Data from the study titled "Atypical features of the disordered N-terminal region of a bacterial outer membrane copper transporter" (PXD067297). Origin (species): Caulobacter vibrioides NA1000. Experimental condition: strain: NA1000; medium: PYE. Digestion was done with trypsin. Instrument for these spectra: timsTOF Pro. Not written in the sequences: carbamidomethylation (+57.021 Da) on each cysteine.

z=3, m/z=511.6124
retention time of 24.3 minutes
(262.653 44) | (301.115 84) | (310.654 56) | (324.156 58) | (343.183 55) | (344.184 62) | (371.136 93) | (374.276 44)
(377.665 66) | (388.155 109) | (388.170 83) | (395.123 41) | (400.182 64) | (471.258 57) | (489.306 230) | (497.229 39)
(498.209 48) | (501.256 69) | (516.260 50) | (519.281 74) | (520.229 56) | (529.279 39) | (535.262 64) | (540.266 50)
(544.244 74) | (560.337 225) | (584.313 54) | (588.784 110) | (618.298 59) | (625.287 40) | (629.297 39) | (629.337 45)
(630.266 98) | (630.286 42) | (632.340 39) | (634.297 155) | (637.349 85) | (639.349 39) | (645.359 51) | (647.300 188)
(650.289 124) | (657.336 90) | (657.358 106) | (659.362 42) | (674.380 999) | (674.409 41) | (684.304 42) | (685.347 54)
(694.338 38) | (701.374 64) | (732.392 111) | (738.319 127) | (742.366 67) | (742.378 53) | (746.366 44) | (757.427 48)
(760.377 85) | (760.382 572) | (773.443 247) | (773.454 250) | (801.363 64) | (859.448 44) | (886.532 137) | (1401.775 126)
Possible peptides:
- MKNSWLVNADVKK | 0.99
Modifications: none
Calculated mass: 1531.8181 Da
Mass error: -1.8 ppm
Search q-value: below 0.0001
Protein's organism: Caulobacter vibrioides
Labelled peaks:
- y6, 674.380
- b6, 760.382
- y7, 773.454
- y4, 489.306
- y5, 560.337
- b5, 647.300
- y8, 886.532
- y12, 1401.775
- y6-NH3, 657.358
- b5-NH3, 630.266
- y11(2+), 637.349
- internal NAD, 301.115
- b6-H2O, 742.366
- internal VNAD, 400.182
- b5(2+), 324.156
- b12-NH3(2+), 685.347
- internal KNSW, 516.260
- b7, 859.448
- y3, 374.276
- b5-H2O, 629.297